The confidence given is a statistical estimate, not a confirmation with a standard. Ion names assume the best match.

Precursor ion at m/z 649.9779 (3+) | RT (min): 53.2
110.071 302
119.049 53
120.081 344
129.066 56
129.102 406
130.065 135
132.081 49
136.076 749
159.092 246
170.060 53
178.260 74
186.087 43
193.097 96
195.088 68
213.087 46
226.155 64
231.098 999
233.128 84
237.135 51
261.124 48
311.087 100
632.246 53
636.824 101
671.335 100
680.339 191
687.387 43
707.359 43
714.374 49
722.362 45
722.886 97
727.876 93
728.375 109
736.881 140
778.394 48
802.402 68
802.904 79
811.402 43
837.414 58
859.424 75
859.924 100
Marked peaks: 231.098 = y2 | 261.124 = b2 | 687.387 = b6 | 636.824 = b11++ | 680.339 = b12++ | 736.881 = b13++ | 802.402 = b14++ | 859.424 = b15++ | 213.087 = y2-H2O | 671.335 = b12-H2O++ | 727.876 = b13-H2O++ | 728.375 = b13-NH3++ | 233.128 = a2 | 186.087 = AN internal | 226.155 = PK internal | 110.071 = H immonium | 136.076 = Y immonium | 802.904 = b14++ isotope | 859.924 = b15++ isotope
Peptide matches:
#1 YPKANIVAYHDSIMNPD - good, 90%
Calculated monoisotopic mass: 1946.9196 Da; Mass error: -4.0 ppm; Matched intensity: 61%; Backbone bonds with an ion: 7 of 16; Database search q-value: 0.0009; Protein: SUMO-activating enzyme subunit 2 (UBA2, Q9UBT2); Protein positions: 84-100; Taxon: Homo sapiens; Residues the ladder does not order: Y1-P2, K3-I6, V7-D11, P16-D17

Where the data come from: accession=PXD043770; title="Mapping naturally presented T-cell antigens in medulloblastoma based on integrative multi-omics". Sample: Homo sapiens. Conditions of this sample: material: brain tumor tissue; clinical group: medulloblastoma; extract: HLA class II immunoprecipitation (Tü39 and L243). The analysis was done without digesting the sample with a protease. Acquisition: HCD on Orbitrap Fusion Lumos.